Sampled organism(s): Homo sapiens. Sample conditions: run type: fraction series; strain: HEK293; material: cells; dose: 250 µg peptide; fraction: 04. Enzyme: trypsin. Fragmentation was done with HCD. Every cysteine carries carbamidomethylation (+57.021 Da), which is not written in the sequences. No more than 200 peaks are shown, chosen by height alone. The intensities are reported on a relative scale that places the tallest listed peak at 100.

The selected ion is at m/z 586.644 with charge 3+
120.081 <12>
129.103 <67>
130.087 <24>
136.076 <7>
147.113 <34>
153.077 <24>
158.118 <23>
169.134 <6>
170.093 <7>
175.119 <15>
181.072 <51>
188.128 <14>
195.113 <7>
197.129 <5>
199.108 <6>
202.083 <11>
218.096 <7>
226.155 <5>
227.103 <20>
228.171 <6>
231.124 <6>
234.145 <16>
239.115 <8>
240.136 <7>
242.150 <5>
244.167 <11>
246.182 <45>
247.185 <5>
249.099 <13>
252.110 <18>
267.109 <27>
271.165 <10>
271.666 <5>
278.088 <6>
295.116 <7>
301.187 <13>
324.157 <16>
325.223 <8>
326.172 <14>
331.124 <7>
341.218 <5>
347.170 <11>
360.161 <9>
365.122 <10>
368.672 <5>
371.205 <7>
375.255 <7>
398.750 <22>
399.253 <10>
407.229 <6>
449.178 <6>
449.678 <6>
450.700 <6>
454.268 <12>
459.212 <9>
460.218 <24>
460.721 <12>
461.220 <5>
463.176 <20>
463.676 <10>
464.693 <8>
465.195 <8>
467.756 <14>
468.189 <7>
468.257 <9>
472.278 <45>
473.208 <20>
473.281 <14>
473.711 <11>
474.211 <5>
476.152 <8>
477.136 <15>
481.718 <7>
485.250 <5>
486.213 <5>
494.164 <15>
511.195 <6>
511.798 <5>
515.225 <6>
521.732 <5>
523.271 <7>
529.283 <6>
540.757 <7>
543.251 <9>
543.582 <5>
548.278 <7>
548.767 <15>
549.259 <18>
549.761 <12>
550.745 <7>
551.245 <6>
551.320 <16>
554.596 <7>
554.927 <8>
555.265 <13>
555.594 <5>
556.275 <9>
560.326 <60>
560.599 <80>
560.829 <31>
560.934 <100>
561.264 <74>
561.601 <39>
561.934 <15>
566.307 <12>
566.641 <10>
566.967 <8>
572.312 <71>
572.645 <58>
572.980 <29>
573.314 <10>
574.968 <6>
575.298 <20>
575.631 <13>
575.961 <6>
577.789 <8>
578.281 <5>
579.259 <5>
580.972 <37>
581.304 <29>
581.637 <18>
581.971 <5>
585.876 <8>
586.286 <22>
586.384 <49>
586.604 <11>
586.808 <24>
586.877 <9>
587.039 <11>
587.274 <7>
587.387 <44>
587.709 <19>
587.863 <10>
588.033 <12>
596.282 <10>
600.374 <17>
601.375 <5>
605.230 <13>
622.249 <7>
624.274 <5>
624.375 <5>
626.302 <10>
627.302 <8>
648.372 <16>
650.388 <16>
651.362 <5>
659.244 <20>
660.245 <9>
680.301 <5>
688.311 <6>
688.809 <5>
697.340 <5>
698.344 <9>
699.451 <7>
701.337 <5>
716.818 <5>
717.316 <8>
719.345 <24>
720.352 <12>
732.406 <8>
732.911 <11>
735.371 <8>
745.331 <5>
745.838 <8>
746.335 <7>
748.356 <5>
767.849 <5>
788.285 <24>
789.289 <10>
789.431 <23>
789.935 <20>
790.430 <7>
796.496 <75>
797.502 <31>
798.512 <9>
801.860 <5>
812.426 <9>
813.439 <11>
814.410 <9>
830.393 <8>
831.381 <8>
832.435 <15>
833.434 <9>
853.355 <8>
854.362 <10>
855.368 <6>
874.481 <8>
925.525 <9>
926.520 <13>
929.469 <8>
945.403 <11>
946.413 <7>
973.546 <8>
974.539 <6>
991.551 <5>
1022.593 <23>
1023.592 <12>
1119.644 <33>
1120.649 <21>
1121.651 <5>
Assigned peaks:
147.11 y1 +K
246.18 y2 +V
472.28 y4 +PE
600.37 y5 +K
796.50 y7 +PV
398.75 y7^2
1022.59 y9 +PE
511.80 y9^2
1119.64 y10 +P
560.33 y10^2
624.38 y11^2 +K
732.41 y13^2 +SE
789.43 y14^2 +N
181.07 b1 +[+43.0058]-H
295.12 b2 +N
511.20 b4 +SE
368.67 b6^2 +KP
481.72 b8^2 +PE
129.10 y1-H2O
130.09 y1-NH3
228.17 y2-H2O
454.27 y4-H2O
341.22 y6-H2O^2
551.32 y10-H2O^2
278.09 b2-NH3
365.12 b3-NH3
494.16 b4-NH3
360.16 b6-NH3^2
945.40 b8-NH3
473.21 b8-NH3^2
521.73 b9-NH3^2
748.36 b13-NH3^2
153.08 a1
580.97 precursor-NH3^3
324.16 int. PPE
325.22 int. PVK
326.17 int. EPV
331.12 int. NSE
648.37 int. PPEPVK
650.39 int. PVKPEV
247.19 y2 isotope
399.25 y7^2 isotope
473.28 y4 isotope
473.71 b8-NH3^2 isotope
474.21 b8-NH3^2 2nd isotope
560.83 y10^2 isotope
581.30 precursor-NH3^3 isotope
581.64 precursor-NH3^3 2nd isotope
581.97 precursor-NH3^3 3rd isotope
601.38 y5 isotope
732.91 y13^2 isotope
789.94 y14^2 isotope
790.43 y14^2 2nd isotope
797.50 y7 isotope
798.51 y7 2nd isotope
946.41 b8-NH3 isotope
1023.59 y9 isotope
1120.65 y10 isotope
1121.65 y10 2nd isotope
What it could be:
1. [+43.0058]-HNSEKPPEPVKPEVK, confident, 99%
Organism: Homo sapiens
Order not fixed by the main ion series: S3-E4, P7-E8, P9-V10, P12-E13